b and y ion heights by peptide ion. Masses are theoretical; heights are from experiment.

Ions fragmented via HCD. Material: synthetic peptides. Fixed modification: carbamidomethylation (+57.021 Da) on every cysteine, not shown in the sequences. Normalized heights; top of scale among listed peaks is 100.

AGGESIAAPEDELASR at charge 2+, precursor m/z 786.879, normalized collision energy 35
129.066 3 b2
175.119 8 y1
186.087 11 b3
262.151 4 y2
315.130 15 b4
333.188 5 y3
402.162 9 b5
446.272 10 y4
458.722 4 y8^2+
515.246 3 b6
575.315 29 y5
586.283 3 b7
657.320 1 b8
690.342 10 y6
819.384 3 y7
916.437 100 y8
987.474 50 y9
1058.511 77 y10
1171.595 11 y11
1258.627 13 y12

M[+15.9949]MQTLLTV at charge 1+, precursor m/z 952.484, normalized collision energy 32
219.134 9 y2
279.083 100 b2
407.142 73 b3
508.189 90 b4
621.273 41 b5
734.358 10 b6
835.405 4 b7

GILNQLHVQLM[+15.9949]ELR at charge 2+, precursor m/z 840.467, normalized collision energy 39
171.113 47 b2
175.119 92 y1
284.197 35 b3
288.203 100 y2
398.240 22 b4
417.246 18 y3
526.298 18 b5
639.382 10 b6
677.365 10 y5
776.441 20 b7
805.424 24 y6
875.510 12 b8
904.492 22 y7
1041.551 25 y8
1154.635 10 y9

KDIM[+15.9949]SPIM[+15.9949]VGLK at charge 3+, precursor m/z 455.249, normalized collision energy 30
147.113 38 y1
244.129 7 b2
252.628 18 b4^2+
260.197 13 y2
296.144 8 b5^2+
317.218 43 y3
344.670 14 b6^2+
357.213 45 b3
387.233 36 y7^2+
416.287 48 y4
504.249 23 b4
563.322 100 y5
591.281 94 b5
676.406 32 y6
688.333 12 b6
773.459 36 y7
801.417 19 b7
860.491 7 y8

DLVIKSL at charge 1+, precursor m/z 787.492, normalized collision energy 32
219.134 2 y2
229.118 62 b2
328.187 100 b3
347.229 38 y3
441.271 11 b4
460.313 12 y4
559.381 2 y5
569.366 2 b5
656.398 13 b6
672.465 1 y6

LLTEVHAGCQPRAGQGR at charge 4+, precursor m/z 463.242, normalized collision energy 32
175.119 3 y1
227.175 8 b2
371.209 3 y7^2+
432.211 65 y12^3+
465.234 20 y13^3+
488.258 4 y5
508.248 4 y14^3+
515.254 4 y9^2+
541.930 38 y15^3+
543.765 49 y10^2+
579.283 100 y11^2+
579.625 15 y16^3+
647.813 76 y12^2+
697.347 25 y13^2+
761.868 12 y14^2+
812.392 4 y15^2+

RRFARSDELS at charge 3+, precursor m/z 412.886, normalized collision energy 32
106.050 52 y1
157.108 9 b2^2+
219.134 4 y2
344.212 13 b5^2+
387.728 13 b6^2+
445.241 100 b7^2+
509.762 35 b8^2+
566.305 9 b9^2+

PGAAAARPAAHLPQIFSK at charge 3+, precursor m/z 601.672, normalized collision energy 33
147.113 34 y1
155.081 53 b2
226.119 78 b3
234.145 30 y2
297.156 18 b4
298.169 3 b7^2+
360.208 7 y6^2+
368.193 4 b5
381.213 39 y3
382.214 6 b9^2+
417.733 4 b10^2+
439.230 4 b6
486.262 84 b11^2+
494.297 23 y4
542.804 38 b12^2+
591.331 8 b13^2+
595.331 7 b7
622.356 3 y5
655.360 32 b14^2+
711.902 8 b15^2+
718.412 14 y13^2+
719.409 100 y6
753.931 20 y14^2+
785.436 5 b16^2+
789.449 31 y15^2+
824.968 25 y16^2+
832.493 17 y7
834.458 42 b10
853.478 87 y17^2+
969.552 3 y8
971.517 15 b11
1084.601 19 b12
1208.679 5 y11

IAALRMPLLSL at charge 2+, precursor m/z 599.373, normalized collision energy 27
132.102 17 y1
185.128 26 b2
219.134 93 y2
256.166 11 b3
332.218 9 y3
377.226 4 b7^2+
433.768 19 b8^2+
490.310 13 b9^2+
525.351 7 b5
533.826 16 b10^2+
542.355 5 y5
656.391 16 b6
673.395 4 y6
753.444 3 b7
829.496 7 y7
866.528 69 b8
942.581 8 y8
979.612 100 b9
1013.618 32 y9
1066.644 18 b10
1084.655 13 y10